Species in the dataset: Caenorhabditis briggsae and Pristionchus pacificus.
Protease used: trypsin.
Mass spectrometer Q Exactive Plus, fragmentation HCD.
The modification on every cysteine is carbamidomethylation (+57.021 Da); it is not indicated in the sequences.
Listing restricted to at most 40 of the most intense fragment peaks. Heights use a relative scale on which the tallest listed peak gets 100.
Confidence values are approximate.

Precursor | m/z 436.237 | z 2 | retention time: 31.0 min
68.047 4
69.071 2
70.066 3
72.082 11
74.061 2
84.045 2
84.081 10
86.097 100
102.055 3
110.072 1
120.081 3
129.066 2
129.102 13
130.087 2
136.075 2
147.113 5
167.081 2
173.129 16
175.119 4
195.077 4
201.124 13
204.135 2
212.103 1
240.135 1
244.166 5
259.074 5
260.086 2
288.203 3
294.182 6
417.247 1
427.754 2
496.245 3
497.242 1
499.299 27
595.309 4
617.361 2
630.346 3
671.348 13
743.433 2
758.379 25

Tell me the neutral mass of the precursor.
870.459 Da, obtained as 2 × (m/z − 1.00728).

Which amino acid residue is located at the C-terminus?
R, that is, arginine.

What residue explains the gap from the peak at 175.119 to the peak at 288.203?
Gap of 113.084 observed, consistent with residue mass 113.084 for leucine or isoleucine (L/I).

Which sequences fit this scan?
ISGDPNLR
How sure: firm, 98%

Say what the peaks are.
| m/z | ion |
|---|---|
| 70.066 | imm P |
| 86.097 | imm L/I |
| 173.129 | a2 |
| 175.119 | y1 |
| 201.124 | b2 |
| 212.103 | internal PN |
| 240.135 | b3-H2O |
| 260.086 | internal SGD |
| 288.203 | y2 |
| 499.299 | y4 |
| 671.348 | y6 |
| 758.379 | y7 |

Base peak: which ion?
The ion at m/z 86.097 is imm L/I, corresponding to the immonium ion of leucine or isoleucine.

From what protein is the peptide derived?
Methionine synthase reductase (WBGene00108143, A0A2A6CZH5, Pristionchus pacificus), residues 234 to 241.

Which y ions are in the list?
y1, y2, y4, y6 and y7.